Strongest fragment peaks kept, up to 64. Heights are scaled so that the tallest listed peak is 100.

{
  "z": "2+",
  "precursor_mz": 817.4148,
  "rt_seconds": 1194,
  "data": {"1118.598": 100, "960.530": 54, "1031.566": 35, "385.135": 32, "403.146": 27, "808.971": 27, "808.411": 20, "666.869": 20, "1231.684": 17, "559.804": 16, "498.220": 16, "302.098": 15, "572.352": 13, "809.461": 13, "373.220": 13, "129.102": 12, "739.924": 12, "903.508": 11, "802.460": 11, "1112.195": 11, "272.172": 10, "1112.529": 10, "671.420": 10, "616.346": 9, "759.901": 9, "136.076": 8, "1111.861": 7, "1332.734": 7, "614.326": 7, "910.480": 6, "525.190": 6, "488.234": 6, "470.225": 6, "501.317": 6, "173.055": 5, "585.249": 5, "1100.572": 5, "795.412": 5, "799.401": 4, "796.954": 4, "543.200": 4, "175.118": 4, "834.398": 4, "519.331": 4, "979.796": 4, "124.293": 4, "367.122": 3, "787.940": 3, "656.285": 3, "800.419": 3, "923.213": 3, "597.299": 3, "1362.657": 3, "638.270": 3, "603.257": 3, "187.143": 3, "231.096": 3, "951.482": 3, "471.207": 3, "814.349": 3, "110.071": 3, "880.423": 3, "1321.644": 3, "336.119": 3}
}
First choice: DGETISAGTMVAKTPR
Assignment confidence: near certain
Alternatives: none
Modified residues: none; Molecular formula: C67H116N20O25S; Protein match: DNA-directed RNA polymerase subunit beta' (rpoC, B2UQY1); Position in protein: 1101-1116; Measured neutral mass: 1632.815 Da; Order taken from the database: none
Fragment assignments:
- b2, 173.055
- y1, 175.118
- internal ET, 231.096
- y2, 272.172
- b3, 302.098
- y3, 373.220
- b4-18, 385.135
- b4, 403.146
- b5-18, 498.220
- y4, 501.317
- y11^2, 559.804
- y5, 572.352
- b6-18, 585.249
- b6, 603.257
- y12^2, 616.346
- b7-18, 656.285
- y13^2, 666.869
- y6, 671.420
- y15^2, 759.901
- y7, 802.460
- precursor-18^2, 808.411
- y8, 903.508
- y9, 960.530
- y10, 1031.566
- y11, 1118.598
- y12, 1231.684
- y13, 1332.734
- b14, 1362.657
Likely co-fragmented peptide: YDGFAVSYKHPAAVAPAKAPDQAPAQPQNKQ/4 at m/z 817.17, with b3 336.119, y5 614.326, y8 910.480, y12 1321.644

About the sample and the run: The origin of the sample is Akkermansia muciniphila ATCC BAA-835. Experimental condition: strain: MucT (ATCC BAA-835); material: cells; medium: basal medium; treatment: vehicle control; time: 12 h. Enzyme: trypsin. Instrument and fragmentation method: Orbitrap Exploris 480, HCD.